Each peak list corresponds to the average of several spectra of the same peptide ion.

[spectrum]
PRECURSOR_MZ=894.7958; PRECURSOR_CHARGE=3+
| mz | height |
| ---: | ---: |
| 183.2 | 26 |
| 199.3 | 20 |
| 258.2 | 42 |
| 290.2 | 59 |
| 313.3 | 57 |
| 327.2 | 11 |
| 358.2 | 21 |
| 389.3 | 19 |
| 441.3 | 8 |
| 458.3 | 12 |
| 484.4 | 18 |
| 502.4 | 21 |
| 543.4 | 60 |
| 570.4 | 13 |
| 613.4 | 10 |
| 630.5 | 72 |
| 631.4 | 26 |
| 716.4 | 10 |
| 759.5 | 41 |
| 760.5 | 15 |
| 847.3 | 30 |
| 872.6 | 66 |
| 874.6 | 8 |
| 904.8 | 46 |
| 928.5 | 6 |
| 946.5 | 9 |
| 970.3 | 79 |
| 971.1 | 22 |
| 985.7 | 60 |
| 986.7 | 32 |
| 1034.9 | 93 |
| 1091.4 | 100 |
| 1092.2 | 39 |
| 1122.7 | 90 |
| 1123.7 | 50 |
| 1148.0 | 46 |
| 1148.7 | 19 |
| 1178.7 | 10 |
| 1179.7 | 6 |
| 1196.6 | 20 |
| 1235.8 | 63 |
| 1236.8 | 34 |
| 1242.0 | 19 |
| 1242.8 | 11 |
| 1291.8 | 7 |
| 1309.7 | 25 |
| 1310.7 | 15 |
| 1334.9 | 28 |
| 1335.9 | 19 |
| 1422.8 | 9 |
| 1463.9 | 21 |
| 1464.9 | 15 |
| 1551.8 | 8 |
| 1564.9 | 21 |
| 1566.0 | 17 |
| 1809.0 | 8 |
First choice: VTGMLLEMDQTEVLHLLESPDALK
Probability correct: 99%
PTMs: none
Share of listed intensity explained: 78%
Cleavages seen: 19 of 23
Peak annotations:
y5 543.4
y6 +S 630.5
y7 +E 759.5
y8 +L 872.6
y9 +L 985.7
y10 +H 1122.7
y11 +L 1235.8
y12 +V 1334.9
y13 +E 1463.9
y14 +T 1564.9
y15(2+) +Q 847.3
y16(2+) +D 904.8
y17(2+) +M 970.3
y18(2+) +E 1034.9
y19(2+) +L 1091.4
y20(2+) +L 1148.0
y22(2+) +GM 1242.0
y23(2+) +T 1291.8
b3 +VTG 258.2
b4 +M 389.3
b5 +L 502.4
y3-18 313.3
y6-17 613.4
b2-18 183.2
b5-18 484.4
y6 M+1 631.4
y7 M+1 760.5
y9 M+1 986.7
y10 M+1 1123.7
y11 M+1 1236.8
y12 M+1 1335.9
y13 M+1 1464.9
y14 M+1 1566.0

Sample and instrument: Organism(s): Zea mays. The method of fragmentation was HCD. The fragment scans are low resolution (about ±0.5 m/z).